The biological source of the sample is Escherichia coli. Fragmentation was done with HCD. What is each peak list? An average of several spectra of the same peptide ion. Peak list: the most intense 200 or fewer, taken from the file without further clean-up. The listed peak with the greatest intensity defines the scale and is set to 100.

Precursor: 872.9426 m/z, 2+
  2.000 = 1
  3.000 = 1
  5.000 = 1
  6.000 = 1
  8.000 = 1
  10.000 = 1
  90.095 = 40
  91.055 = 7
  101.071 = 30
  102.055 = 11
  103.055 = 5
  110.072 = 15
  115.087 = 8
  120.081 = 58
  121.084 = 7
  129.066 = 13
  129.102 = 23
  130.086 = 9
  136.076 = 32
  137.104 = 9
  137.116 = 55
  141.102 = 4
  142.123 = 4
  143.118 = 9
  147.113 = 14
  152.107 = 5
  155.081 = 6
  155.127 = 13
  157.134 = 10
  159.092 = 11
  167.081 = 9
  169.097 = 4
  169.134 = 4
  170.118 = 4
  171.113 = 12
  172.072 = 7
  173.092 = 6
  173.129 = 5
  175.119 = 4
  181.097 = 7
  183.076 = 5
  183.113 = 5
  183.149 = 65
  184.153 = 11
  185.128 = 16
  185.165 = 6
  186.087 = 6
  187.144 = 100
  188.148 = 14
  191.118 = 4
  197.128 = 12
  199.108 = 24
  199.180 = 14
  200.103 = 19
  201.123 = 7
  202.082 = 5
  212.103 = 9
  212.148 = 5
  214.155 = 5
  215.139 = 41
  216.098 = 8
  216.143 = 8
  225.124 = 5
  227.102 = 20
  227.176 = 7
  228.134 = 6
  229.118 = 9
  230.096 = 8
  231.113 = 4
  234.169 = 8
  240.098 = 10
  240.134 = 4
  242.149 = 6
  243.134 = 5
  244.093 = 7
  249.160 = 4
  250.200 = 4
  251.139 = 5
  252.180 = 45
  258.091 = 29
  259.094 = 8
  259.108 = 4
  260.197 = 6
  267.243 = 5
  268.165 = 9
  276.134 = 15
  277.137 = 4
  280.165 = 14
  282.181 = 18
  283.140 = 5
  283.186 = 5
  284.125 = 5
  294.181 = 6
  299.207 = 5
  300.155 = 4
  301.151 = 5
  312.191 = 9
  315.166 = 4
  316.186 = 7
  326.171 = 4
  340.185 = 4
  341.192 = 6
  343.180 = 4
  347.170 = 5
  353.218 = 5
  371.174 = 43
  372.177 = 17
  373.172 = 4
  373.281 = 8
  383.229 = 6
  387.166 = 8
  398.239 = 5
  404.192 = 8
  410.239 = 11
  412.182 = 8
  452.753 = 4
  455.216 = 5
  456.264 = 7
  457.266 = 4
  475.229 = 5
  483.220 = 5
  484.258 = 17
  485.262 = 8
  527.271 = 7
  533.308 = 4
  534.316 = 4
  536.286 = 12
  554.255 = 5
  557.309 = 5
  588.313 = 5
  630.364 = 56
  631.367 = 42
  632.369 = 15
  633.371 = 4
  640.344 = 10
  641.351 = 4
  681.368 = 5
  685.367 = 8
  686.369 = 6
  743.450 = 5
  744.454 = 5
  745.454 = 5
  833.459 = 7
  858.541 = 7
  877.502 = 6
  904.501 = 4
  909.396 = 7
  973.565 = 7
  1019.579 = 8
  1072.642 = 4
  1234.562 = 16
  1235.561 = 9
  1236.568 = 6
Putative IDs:
  LLNGIPIDEEDFFGR(+10) [90%]
Modified residues: a heavy SILAC label on R15
Elemental formula: C73[13C]6H119N15[15N]4O25
Monoisotopic mass: 1743.8707 Da
Matched intensity: 11%
Source protein: USG-1 protein (usg, P08390)
Peak annotations:
120.081,immonium F
185.128,y(1)
1234.562,y(10)
199.180,a(2)
536.286,y(4)
102.055,immonium E
1235.561,y(10) M+1
227.176,b(2)
909.396,y(7)
121.084,immonium F M+1
242.149,y(2)
1236.568,y(10) M+2
225.124,y(2)-NH3
398.239,b(4)